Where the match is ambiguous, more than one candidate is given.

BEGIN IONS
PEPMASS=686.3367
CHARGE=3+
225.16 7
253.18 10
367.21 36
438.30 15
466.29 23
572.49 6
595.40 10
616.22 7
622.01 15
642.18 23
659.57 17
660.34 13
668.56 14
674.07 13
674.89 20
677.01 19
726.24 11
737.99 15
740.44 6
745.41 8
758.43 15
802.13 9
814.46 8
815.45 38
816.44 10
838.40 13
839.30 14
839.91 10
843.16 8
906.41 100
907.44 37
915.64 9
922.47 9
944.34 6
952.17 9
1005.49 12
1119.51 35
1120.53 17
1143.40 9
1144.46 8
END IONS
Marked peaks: 595.40 is y5, 758.43 is y6 +Y, 815.45 is y7 +G, 814.46 is b8, 1143.40 is b11 +AEE, 572.49 is b11++, 622.01 is b12++ +V, 952.17 is b18++, 740.44 is y6-H2O, 726.24 is b7-NH3, 816.44 is y7 isotope, 1144.46 is b11 isotope
Putative peptide: DVDDGLQAAEEVGYPVMIK[+8.0142]
Match probability: 0.90
Other possibilities: none found
Modifications: a heavy SILAC label on K19
Monoisotopic mass: 2055.9914 Da
Matched intensity: 22%
Cleavages seen: 6 of 18
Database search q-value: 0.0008
Source protein: Acetyl-CoA carboxylase 1 (ACACA, Q13085)
Residues: 293-311
Residues whose order the peaks leave open: D1-A8, A9-E11, P15-I18

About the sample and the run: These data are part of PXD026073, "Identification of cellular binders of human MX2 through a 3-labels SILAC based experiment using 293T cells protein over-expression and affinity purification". In terms of species, the sample is from Homo sapiens. enzyme=trypsin. Run on LTQ Orbitrap Velos. Expect fragment mass errors of up to 0.5 m/z.